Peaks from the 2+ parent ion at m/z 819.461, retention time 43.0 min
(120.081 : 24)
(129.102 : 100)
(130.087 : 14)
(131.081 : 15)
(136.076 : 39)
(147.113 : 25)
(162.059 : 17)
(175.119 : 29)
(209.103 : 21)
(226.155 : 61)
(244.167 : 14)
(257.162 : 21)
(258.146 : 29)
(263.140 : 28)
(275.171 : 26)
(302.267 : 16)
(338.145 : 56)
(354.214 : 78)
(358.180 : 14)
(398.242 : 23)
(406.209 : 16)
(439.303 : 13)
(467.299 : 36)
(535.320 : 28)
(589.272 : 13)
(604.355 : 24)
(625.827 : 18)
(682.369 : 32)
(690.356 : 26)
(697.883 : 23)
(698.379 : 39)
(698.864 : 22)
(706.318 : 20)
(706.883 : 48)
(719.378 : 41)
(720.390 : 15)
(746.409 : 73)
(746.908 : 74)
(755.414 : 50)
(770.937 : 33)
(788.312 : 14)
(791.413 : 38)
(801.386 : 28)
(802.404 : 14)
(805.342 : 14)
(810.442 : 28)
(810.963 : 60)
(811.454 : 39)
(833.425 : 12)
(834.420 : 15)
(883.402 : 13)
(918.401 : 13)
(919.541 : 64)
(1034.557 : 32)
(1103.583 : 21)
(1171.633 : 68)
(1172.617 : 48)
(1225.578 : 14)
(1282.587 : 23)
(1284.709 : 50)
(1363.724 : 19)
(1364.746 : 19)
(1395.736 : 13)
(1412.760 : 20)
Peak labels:
- 147.113: y1 +K
- 275.171: y2 +Q
- 535.320: y4 +FL
- 919.541: y7 +IRD
- 1034.557: y8 +D
- 1171.633: y9 +H
- 1284.709: y10 +I
- 1412.760: y11 +Q
- 706.883: y11(2+)
- 770.937: y12(2+) +K
- 226.155: b2 +PK
- 354.214: b3 +Q
- 467.299: b4 +I
- 604.355: b5 +H
- 719.378: b6 +D
- 1103.583: b9 +IRD
- 625.827: b10(2+) +F
- 1363.724: b11 +L
- 682.369: b11(2+)
- 746.409: b12(2+) +Q
- 129.102: y1-18
- 130.087: y1-17
- 257.162: y2-18
- 258.146: y2-17
- 1395.736: y11-17
- 697.883: y11-18(2+)
- 698.379: y11-17(2+)
- 439.303: a4
- 810.442: parent-18(2+)
- 120.081: F immonium
- 746.908: b12(2+) M+1
Assignment: PKQIHDIRDFLQK
Estimated confidence: almost certain, 99%
Mods: none; Formula: C74H120N22O20; Monoisotopic mass: 1636.9049 Da; Backbone bonds with an ion: 10 of 12; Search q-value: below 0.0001; Residues the ladder does not order: I7-D9

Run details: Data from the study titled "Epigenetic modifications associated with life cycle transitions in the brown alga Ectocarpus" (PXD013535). Material from Ectocarpus siliculosus was analysed. Experimental condition: strain: Ec32; material: histones from isolated nuclei; extract: acid-extracted histones, SDS-PAGE gel band, protease digest. Digestion of the proteins employed trypsin. Peptides were fragmented with HCD and the spectra were recorded on Q Exactive HF-X.